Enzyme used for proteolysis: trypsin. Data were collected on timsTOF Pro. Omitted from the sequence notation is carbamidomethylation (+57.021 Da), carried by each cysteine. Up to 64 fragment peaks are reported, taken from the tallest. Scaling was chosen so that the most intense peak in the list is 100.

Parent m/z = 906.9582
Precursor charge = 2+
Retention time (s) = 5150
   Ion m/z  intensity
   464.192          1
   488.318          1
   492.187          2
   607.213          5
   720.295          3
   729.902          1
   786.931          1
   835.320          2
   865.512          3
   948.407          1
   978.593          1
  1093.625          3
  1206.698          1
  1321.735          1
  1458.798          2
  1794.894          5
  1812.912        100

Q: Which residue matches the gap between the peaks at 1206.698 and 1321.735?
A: Observed 115.037, residue mass 115.027, matched to aspartate (D).

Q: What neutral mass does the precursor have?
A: Mass (neutral) 1811.902 Da, computed as (m/z − 1.00728) × 2.

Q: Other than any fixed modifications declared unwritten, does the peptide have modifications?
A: Yes, it bears cyclisation to pyroglutamate on the N-terminus.

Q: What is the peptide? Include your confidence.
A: [Gln->pyro-Glu]-QENHDIDITYLILSR
Estimated confidence: very high

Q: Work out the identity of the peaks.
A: 1812.91 = precursor; 607.21 = b5; 1093.63 = y9; 865.51 = y7; 720.30 = b6; 835.32 = b7; 1458.80 = y12; 492.19 = b4; 786.93 = y13++; 978.59 = y8; 729.90 = y12++; 948.41 = b8; 1321.74 = y11; 464.19 = a4; 1206.70 = y10; 488.32 = y4

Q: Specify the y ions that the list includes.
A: y4, y7, y8, y9, y10, y11, y12 and y13.

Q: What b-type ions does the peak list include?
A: b4, b5, b6, b7 and b8.

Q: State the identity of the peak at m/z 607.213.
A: You are looking at b5 at m/z 607.213, which corresponds to the first 5 residues (QENHD), charge 1+.